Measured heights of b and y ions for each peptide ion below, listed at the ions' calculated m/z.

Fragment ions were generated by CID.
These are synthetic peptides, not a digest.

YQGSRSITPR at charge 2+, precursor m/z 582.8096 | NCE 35
573.336 = 1.00 <y5>; 893.448 = 0.43 <b8>; 272.172 = 0.18 <y2>; 292.129 = 0.15 <b2>; 792.400 = 0.14 <b7>; 373.219 = 0.12 <y3>; 486.303 = 0.09 <y4>; 592.284 = 0.09 <b5>;
437.249 = 0.08 <y8^2>; 175.119 = 0.07 <y1>; 501.278 = 0.06 <y9^2>; 990.500 = 0.06 <b9>; 679.316 = 0.06 <b6>; 873.490 = 0.03 <y8>; 349.151 = 0.03 <b3>; 365.222 = 0.02 <y6^2>;
408.738 = 0.02 <y7^2>; 729.437 = 0.01 <y6>; 436.183 = 0.01 <b4>; 816.469 = 0.01 <y7>; 447.227 = 0.01 <b8^2>; 340.162 = 0.01 <b6^2>; 287.171 = 0.01 <y5^2>; 1001.549 = 0.01 <y9>

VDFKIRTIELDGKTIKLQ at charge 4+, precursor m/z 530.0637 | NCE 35
665.872 = 1.00 <b11^2>; 635.051 = 0.74 <y16^3>; 394.255 = 0.66 <y7^2>; 673.393 = 0.42 <y17^3>; 602.387 = 0.20 <y5>; 758.430 = 0.13 <b13^2>; 501.340 = 0.13 <y4>; 505.635 = 0.11 <y13^3>;
505.956 = 0.11 <b13^3>; 629.374 = 0.09 <y11^2>; 543.330 = 0.08 <y14^3>; 586.028 = 0.07 <y15^3>; 603.350 = 0.07 <b5>; 388.255 = 0.05 <y3>; 759.451 = 0.05 <b6>; 694.383 = 0.04 <b12^2>;
508.311 = 0.04 <y9^2>; 215.103 = 0.04 <b2>; 679.898 = 0.03 <y12^2>; 487.295 = 0.03 <b8^2>; 608.358 = 0.03 <b10^2>; 301.697 = 0.03 <y5^2>; 302.179 = 0.03 <b5^2>; 620.031 = 0.02 <b16^3>;
551.816 = 0.02 <b9^2>; 380.229 = 0.02 <b6^2>; 572.832 = 0.02 <y10^2>; 260.160 = 0.01 <y2>; 577.333 = 0.01 <b15^3>; 878.538 = 0.01 <y15^2>; 490.266 = 0.01 <b4>; 539.638 = 0.01 <b14^3>;
365.745 = 0.01 <y6^2>; 451.769 = 0.01 <y8^2>; 814.491 = 0.01 <y14^2>; 362.171 = 0.01 <b3>; 730.482 = 0.01 <y6>; 973.583 = 0.01 <b8>; 430.753 = 0.01 <b7^2>; 463.258 = 0.01 <b12^3>;
244.166 = 0.01 <y6^3>; 757.949 = 0.01 <y13^2>; 787.504 = 0.01 <y7>; 368.213 = 0.01 <b9^3>; 1102.625 = 0.01 <b9>; 287.504 = 0.01 <b7^3>; 902.531 = 0.01 <y8>; 325.199 = 0.01 <b8^3>;
860.499 = 0.01 <b7>; 251.173 = 0.01 <y4^2>; 382.224 = 0.01 <y10^3>; 865.496 = 0.01 <b15^2>; 1215.710 = 0.01 <b10>; 253.822 = 0.01 <b6^3>; 339.210 = 0.01 <y9^3>; 419.919 = 0.01 <y11^3>;
405.908 = 0.01 <b10^3>; 1015.615 = 0.01 <y9>; 1387.758 = 0.01 <b12>; 263.173 = 0.01 <y7^3>; 1330.737 = 0.01 <b11>; 929.543 = 0.01 <b16^2>; 952.072 = 0.01 <y16^2>; 1144.657 = 0.01 <y10>;
1009.586 = 0.01 <y17^2>

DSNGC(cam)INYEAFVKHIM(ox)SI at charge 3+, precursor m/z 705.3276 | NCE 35
899.437 = 1.00 <y15^2>; 790.911 = 0.68 <y13^2>; 734.369 = 0.58 <y12^2>; 956.458 = 0.57 <y16^2>; 870.926 = 0.47 <y14^2>; 948.424 = 0.28 <b16^2>; 647.245 = 0.07 <b6>; 616.312 = 0.06 <y5>;
991.940 = 0.05 <b17^2>; 374.131 = 0.05 <b4>; 843.476 = 0.04 <y7>; 534.161 = 0.04 <b5>; 595.816 = 0.04 <y10^2>; 744.407 = 0.04 <y6>; 531.294 = 0.03 <y9^2>; 990.544 = 0.03 <y8>;
874.907 = 0.02 <b15^2>; 761.288 = 0.02 <b7>; 495.776 = 0.02 <y8^2>; 366.169 = 0.01 <y3>; 422.241 = 0.01 <y7^2>; 479.253 = 0.01 <y4>; 818.365 = 0.01 <b14^2>; 749.835 = 0.01 <b13^2>;
1061.581 = 0.01 <y9>; 203.066 = 0.01 <b2>; 924.352 = 0.01 <b8>; 1053.394 = 0.01 <b9>; 317.109 = 0.01 <b3>; 219.134 = 0.01 <y2>; 1190.624 = 0.01 <y10>; 372.707 = 0.01 <y6^2>;
1124.431 = 0.01 <b10>; 1370.568 = 0.01 <b12>; 1353.687 = 0.01 <y11>; 1271.500 = 0.01 <b11>; 1635.722 = 0.01 <b14>

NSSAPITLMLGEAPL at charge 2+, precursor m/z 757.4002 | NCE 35
730.380 = 1.00 <y7>; 1214.609 = 0.73 <b12>; 1285.646 = 0.51 <b13>; 1154.649 = 0.51 <y11>; 671.336 = 0.44 <b7>; 843.464 = 0.37 <y8>; 599.340 = 0.35 <y6>; 1028.544 = 0.33 <b10>;
784.420 = 0.27 <b8>; 944.512 = 0.26 <y9>; 229.155 = 0.25 <y2>; 915.460 = 0.25 <b9>; 300.192 = 0.24 <y3>; 486.256 = 0.20 <y5>; 570.288 = 0.10 <b6>; 360.151 = 0.09 <b4>;
1085.566 = 0.06 <b11>; 1225.686 = 0.05 <y12>; 429.234 = 0.05 <y4>; 289.114 = 0.02 <b3>; 1312.718 = 0.01 <y13>; 457.204 = 0.01 <b5>

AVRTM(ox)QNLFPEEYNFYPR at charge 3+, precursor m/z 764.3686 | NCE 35
607.777 = 1.00 <y9^2>; 1214.548 = 0.52 <y9>; 539.279 = 0.47 <b9^2>; 1077.551 = 0.42 <b9>; 930.483 = 0.20 <b8>; 465.745 = 0.19 <b8^2>; 681.312 = 0.18 <y10^2>; 435.235 = 0.10 <y3>;
716.848 = 0.08 <b12^2>; 859.410 = 0.08 <y6>; 798.380 = 0.05 <b13^2>; 696.346 = 0.05 <y5>; 855.401 = 0.05 <b14^2>; 272.172 = 0.05 <y2>; 988.452 = 0.05 <y7>; 1361.616 = 0.04 <y10>;
582.303 = 0.04 <y4>; 1117.495 = 0.03 <y8>; 1058.994 = 0.02 <b17^2>; 652.327 = 0.02 <b11^2>; 817.398 = 0.02 <b7>; 703.356 = 0.02 <b6>; 587.805 = 0.02 <b10^2>; 737.854 = 0.01 <y11^2>;
932.422 = 0.01 <y14^2>; 409.203 = 0.01 <b7^2>; 575.297 = 0.01 <b5>; 858.904 = 0.01 <y13^2>; 327.214 = 0.01 <b3>; 494.730 = 0.01 <y7^2>; 982.946 = 0.01 <y15^2>; 428.262 = 0.01 <b4>;
1303.646 = 0.01 <b11>; 288.152 = 0.01 <b5^2>; 1432.689 = 0.01 <b12>; 1474.700 = 0.01 <y11>; 348.677 = 0.01 <y5^2>; 1174.604 = 0.01 <b10>; 352.181 = 0.01 <b6^2>; 1856.864 = 0.01 <b15>

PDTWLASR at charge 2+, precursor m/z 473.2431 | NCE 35
733.399 = 1.00 <y6>; 446.272 = 0.72 <y4>; 333.188 = 0.62 <y3>; 632.352 = 0.52 <y5>; 213.087 = 0.40 <b2>; 314.135 = 0.31 <b3>; 848.426 = 0.26 <y7>; 613.298 = 0.18 <b5>;
262.151 = 0.17 <y2>; 500.214 = 0.13 <b4>; 684.335 = 0.07 <b6>; 175.119 = 0.06 <y1>; 367.203 = 0.02 <y6^2>; 771.367 = 0.02 <b7>; 316.679 = 0.01 <y5^2>